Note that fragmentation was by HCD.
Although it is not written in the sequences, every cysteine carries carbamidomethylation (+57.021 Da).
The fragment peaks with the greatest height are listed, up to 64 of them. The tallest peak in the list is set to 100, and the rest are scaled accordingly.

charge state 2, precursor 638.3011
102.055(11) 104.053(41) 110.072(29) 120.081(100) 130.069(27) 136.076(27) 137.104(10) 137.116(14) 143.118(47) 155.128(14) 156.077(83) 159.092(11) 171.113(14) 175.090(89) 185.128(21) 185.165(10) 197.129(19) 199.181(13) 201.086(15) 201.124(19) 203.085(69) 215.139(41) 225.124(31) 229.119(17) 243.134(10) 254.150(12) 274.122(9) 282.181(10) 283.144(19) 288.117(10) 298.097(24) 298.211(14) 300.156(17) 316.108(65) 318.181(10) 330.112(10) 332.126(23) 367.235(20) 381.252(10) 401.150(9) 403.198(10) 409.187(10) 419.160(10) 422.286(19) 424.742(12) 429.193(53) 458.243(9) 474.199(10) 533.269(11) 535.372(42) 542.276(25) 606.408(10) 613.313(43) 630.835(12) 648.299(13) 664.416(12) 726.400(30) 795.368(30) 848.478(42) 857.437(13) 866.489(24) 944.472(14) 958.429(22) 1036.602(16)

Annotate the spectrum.
- 175.09: a2
- 156.08: y1
- 203.09: b2
- 316.11: y2
- 429.19: y3
- 613.31: y5
- 104.05: imm. M
- 726.40: y6
- 110.07: imm. H
- 542.28: y4
- 298.10: y2-H2O
- 332.13: b3
- 944.47: y8
- 298.21: internal LAI
- 857.44: y7
- 102.06: imm. E
- 288.12: internal AES
- 419.16: b4
- 458.24: internal AILC
- 401.15: b4-H2O

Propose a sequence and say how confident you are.
1. MAESMLAILCH (firm, 99%)

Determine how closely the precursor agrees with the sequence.
A theoretical m/z of 638.2983 puts the error at +4.3 ppm.

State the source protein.
E3 ubiquitin-protein ligase HUWE1 (HUWE1, Q7Z6Z7), residues 1269 to 1279.

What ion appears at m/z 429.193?
For m/z 429.193, the assignment is y3: the last 3 residues (LCH), charge 1+.

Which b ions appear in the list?
b2, b3 and b4.